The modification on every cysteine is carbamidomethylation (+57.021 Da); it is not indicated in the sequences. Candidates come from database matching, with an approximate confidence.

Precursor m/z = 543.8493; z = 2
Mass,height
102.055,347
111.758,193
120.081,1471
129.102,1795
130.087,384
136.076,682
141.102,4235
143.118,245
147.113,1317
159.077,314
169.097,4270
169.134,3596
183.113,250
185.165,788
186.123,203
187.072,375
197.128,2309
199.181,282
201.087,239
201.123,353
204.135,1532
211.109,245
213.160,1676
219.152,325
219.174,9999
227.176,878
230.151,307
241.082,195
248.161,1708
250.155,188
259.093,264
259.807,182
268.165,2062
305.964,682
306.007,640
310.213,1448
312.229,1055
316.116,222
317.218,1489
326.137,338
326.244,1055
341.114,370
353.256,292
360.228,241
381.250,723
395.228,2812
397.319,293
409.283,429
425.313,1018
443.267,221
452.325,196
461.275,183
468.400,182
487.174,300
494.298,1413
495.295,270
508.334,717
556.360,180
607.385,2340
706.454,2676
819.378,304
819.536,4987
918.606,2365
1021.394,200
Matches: {"APVLVLVFTK": "99%"}
Formula: C54H91N11O12
Mass error: -0.8 ppm
Matched intensity: 68%
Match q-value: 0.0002
Taxon: Clostridioides difficile
Residues the ladder does not order: none
Peak assignments: {"Imm-F": 120.081, "y1-H2O": 129.102, "y1-NH3": 130.087, "a2": 141.102, "y1": 147.113, "b2": 169.097, "internal PV-CO": 169.134, "internal VL-CO": 185.165, "internal PV": 197.128, "internal VL": 213.160, "y2-H2O": 230.151, "y2": 248.161, "b3-H2O": 250.155, "b3": 268.165, "internal PVL": 310.213, "internal VLV": 312.229, "internal LVL": 326.244, "a4": 353.256, "internal LVF": 360.228, "b4": 381.250, "y3": 395.228, "internal PVLV": 409.283, "internal VLVL": 425.313, "internal LVFT": 461.275, "y4": 494.298, "y9^2": 508.334, "y5": 607.385, "y6": 706.454, "y7": 819.536, "y8": 918.606}

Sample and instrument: Material from Clostridioides difficile 630 was analysed. Conditions of this sample: strain: 630; material: spores; extract: total spore proteins, urea 8 M. Proteolysis was carried out with trypsin. Recorded with HCD fragmentation (instrument: Q Exactive HF).